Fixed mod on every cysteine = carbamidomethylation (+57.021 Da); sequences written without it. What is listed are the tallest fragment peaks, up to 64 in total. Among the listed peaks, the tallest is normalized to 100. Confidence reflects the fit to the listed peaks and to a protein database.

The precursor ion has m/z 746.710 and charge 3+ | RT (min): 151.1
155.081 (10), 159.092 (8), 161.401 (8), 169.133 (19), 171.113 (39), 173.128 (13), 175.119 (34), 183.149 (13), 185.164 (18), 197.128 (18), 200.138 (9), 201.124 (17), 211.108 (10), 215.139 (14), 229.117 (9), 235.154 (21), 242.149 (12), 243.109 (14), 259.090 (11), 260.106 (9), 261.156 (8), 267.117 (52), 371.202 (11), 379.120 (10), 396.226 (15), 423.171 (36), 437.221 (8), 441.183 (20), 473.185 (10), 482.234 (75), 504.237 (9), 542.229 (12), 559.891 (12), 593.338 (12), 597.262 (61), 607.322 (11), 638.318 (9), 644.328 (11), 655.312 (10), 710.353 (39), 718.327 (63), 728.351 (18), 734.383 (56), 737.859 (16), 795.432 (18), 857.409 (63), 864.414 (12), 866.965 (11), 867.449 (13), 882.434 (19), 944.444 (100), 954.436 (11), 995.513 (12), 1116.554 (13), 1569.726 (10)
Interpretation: AVAGNISDPGLQK[Carbamyl]SFLDSGYR
Posterior probability: 0.90
Not ruled out: [Carbamyl]-AVAGNISDPGLQKSFLDSGYR, 0.05
The peaks do not settle the modification site.
PTMs: carbamylation on K13; Formula: C97H152N28O33; Monoisotopic mass: 2237.1077 Da; Explained intensity: 45%; Species: Homo sapiens; Neutral mass: 2237.108 Da; Residues the ladder does not order: A1-V2, G4-D8, P9-G10, Q12-K13, F15-L16, S18-Y20
Matched peaks (first sequence):
944.444 → y8+
482.234 → y4+
857.409 → y7+
597.262 → y5+
171.113 → b2+
175.119 → y1+
882.434 → b10+
728.351 → b8+
201.124 → int IS
396.226 → int PGLQ
243.109 → int AGN
173.128 → int IS-CO
995.513 → b11+
864.414 → b10-H2O+
242.149 → b3+
155.081 → int PG
229.117 → int LD

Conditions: Sample organism: Homo sapiens. The sample: material: saphenous vein tissue; clinical group: normal saphenous vein; extract: 4 M guanidine hydrochloride extract. Peptides were produced with trypsin as the protease. Precursor fragmentation: HCD.